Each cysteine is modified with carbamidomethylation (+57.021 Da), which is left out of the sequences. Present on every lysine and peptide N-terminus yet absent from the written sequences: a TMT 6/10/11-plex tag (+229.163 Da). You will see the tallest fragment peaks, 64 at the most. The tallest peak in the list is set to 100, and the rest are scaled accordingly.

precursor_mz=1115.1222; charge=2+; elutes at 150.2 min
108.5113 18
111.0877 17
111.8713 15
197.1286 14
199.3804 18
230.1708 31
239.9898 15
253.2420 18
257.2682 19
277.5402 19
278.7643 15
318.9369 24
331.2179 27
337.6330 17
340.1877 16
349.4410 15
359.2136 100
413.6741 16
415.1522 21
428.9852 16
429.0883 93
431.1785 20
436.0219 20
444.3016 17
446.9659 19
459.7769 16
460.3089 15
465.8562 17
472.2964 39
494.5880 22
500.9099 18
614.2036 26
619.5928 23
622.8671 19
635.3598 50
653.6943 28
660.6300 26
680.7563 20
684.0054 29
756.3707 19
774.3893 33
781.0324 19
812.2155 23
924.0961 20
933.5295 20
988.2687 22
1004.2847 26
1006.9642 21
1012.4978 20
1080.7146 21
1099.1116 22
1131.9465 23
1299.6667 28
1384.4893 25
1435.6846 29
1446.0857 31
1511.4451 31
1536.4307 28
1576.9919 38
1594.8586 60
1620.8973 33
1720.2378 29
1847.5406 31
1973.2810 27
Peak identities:
1299.6667,y12
1594.8586,y15
359.2136,b1
472.2964,b2
635.3598,b3
331.2179,a1
444.3016,a2
230.1708,tag ion
Proposed sequence: ELYPVVTGGVPETQELLR (toss-up)

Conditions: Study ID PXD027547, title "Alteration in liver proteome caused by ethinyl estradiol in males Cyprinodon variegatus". This sample is of Cyprinodon variegatus origin. Liver proteins extracted in urea/thiourea/CHAPS by sonication, acetone precipitated, trypsin digested, TMT10-plex labelled, pooled, high-pH reversed-phase fractionated into 8 fractions; nanoLC (EASY-nLC) ESI-MS/MS on LTQ Orbitrap Elite. Experimental condition: run type: fraction series; material: liver; sex: male; TMT mix: 5 ethinyl estradiol 100 ng/L pools and 5 solvent control (DMSO) pools; time: 7 days exposure. Proteolysis was carried out with trypsin. The measurements were made on LTQ Orbitrap Elite.